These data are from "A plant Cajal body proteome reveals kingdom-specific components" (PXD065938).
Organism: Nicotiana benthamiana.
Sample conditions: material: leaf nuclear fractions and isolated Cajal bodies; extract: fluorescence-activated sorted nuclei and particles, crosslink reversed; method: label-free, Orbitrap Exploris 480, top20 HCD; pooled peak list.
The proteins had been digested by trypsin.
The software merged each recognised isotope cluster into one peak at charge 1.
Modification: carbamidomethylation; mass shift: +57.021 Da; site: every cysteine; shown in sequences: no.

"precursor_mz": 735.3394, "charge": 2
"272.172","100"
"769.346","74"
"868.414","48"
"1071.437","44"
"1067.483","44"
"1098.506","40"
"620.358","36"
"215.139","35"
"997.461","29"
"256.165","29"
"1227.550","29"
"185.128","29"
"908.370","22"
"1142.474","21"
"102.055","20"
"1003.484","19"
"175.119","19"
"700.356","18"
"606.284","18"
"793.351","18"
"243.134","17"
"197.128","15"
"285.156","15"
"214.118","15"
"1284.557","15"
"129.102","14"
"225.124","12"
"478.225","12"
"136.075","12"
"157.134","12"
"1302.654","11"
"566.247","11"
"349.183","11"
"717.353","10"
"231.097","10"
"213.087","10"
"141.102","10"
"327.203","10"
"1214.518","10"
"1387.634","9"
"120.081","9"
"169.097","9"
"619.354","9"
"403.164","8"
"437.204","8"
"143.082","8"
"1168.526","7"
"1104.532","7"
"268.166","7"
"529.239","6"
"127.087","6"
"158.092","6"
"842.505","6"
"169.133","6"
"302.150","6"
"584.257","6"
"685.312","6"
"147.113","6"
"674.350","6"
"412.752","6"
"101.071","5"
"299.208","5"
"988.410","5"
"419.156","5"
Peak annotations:
y1 175.119
y3 349.183
y4 478.225
y5 606.284
y6 769.346
y7 868.414
y8 997.461
y9 1098.506
y10 1227.550
b2 243.134
y1-NH3 158.092
b2-H2O 225.124
b5-H2O 584.257
a1 102.055
a2 215.139
Q immonium 101.071
Y immonium 136.075
Top hit: ELETEVYQESSR, probability 0.99
Modifications: none; Mass error: -2.7 ppm; Matched intensity: 36%; Cleavages seen: 9 of 11; Measured neutral mass: 1468.664 Da